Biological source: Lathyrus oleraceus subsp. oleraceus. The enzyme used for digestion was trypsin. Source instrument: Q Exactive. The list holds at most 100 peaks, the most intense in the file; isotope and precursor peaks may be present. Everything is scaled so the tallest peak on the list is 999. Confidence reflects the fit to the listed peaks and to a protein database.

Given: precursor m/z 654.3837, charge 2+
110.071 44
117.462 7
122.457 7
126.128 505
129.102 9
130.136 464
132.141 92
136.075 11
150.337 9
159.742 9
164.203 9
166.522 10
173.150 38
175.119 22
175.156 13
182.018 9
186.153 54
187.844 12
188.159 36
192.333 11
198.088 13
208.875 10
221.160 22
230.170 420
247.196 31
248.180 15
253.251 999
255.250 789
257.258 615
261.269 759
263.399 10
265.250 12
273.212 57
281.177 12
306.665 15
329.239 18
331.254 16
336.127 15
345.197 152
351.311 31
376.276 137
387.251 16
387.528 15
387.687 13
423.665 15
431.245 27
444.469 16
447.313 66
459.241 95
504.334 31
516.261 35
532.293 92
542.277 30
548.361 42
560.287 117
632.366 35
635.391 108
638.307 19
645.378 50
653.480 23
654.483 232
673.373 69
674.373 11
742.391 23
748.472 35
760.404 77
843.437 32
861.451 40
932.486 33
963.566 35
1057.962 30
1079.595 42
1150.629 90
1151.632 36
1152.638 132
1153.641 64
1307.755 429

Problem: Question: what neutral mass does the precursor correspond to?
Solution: 1306.753 Da [(m/z − 1.00728) × 2].

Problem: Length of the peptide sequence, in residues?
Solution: 8 residues.

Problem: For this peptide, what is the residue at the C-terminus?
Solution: The residue is lysine (K).

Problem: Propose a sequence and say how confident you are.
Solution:
1) (tmt)-DNTLSTAK(tmt) (confidence 99%)

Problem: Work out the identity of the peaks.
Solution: y1 (376.28) | y2 (447.31) | y3 (548.36) | y4 (635.39) | y5 (748.47) | y7 (963.57) | b1 (345.20) | b2 (459.24) | b3 (560.29) | b4 (673.37) | b5 (760.40) | b6 (861.45) | b7 (932.49) | b3-18 (542.28) | b5-18 (742.39) | b6-18 (843.44) | a2 (431.25) | a3 (532.29) | precursor-18^2+ (645.38) | precursor (1307.76) | cleaved tag (230.17) | reporter (126.13) | reporter (130.14) | b4 isotope (674.37)